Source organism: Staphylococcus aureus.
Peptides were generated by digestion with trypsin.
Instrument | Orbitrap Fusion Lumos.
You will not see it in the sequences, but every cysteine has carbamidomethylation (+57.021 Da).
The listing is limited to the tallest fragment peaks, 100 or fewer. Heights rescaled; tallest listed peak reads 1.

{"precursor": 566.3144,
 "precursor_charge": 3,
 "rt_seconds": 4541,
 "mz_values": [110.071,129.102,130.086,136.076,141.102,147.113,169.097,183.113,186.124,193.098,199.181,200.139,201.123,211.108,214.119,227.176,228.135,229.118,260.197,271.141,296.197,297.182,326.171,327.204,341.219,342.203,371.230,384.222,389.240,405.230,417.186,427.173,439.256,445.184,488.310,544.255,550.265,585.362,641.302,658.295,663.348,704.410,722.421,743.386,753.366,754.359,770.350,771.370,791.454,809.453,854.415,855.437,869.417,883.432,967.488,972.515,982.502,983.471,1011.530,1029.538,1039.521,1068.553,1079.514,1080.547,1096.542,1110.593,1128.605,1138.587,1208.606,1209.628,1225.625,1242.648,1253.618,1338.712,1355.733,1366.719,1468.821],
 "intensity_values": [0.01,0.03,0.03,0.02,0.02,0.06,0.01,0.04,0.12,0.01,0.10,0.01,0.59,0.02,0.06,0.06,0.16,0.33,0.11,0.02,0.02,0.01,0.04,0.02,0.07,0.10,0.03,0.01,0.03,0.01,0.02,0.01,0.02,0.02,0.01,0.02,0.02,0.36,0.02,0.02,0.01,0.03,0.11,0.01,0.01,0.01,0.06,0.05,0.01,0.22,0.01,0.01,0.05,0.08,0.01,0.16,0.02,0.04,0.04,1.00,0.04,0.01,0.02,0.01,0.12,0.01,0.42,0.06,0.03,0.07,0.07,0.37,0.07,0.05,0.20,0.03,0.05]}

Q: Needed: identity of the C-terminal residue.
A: Lysine (K).

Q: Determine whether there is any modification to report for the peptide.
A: Negative.

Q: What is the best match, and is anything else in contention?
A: DLILNVGYSHPVEIK 99%

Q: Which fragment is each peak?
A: 147.113 is y1, 260.197 is y2, 389.240 is y3, 488.310 is y4, 585.362 is y5, 722.421 is y6, 809.453 is y7, 405.230 is y7(2+), 972.515 is y8, 1029.538 is y9, 1128.605 is y10, 1242.648 is y11, 1355.733 is y12, 1468.821 is y13, 791.454 is y14(2+), 229.118 is b2, 342.203 is b3, 1209.628 is b11, 129.102 is y1-18, 130.086 is y1-17, 371.230 is y3-18, 704.410 is y6-18, 1011.530 is y9-18, 1110.593 is y10-18, 1225.625 is y11-17, 1338.712 is y12-17, 211.108 is b2-18, 201.123 is a2, 186.124 is internal-NV-28, 199.181 is internal-LI-28, 200.139 is internal-LN-28, 214.119 is internal-NV, 227.176 is internal-LI, 228.135 is internal-LN, 271.141 is internal-NVG, 326.171 is internal-PVE, 327.204 is internal-LNV, 341.219 is internal-ILN, 384.222 is internal-LNVG, 439.256 is internal-PVEI, 445.184 is internal-GYSH, 110.071 is imm H, 136.076 is imm Y

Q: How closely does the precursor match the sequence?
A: The m/z should be 566.3138 in theory, so the error is +1.1 ppm.

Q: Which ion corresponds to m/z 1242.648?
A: What appears at m/z 1242.648 is y11, namely the last 11 residues (NVGYSHPVEIK), charge 1+.

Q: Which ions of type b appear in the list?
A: b2, b3 and b11.

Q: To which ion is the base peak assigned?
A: m/z 1029.538 corresponds to y9, i.e. the last 9 residues (GYSHPVEIK), charge 1+.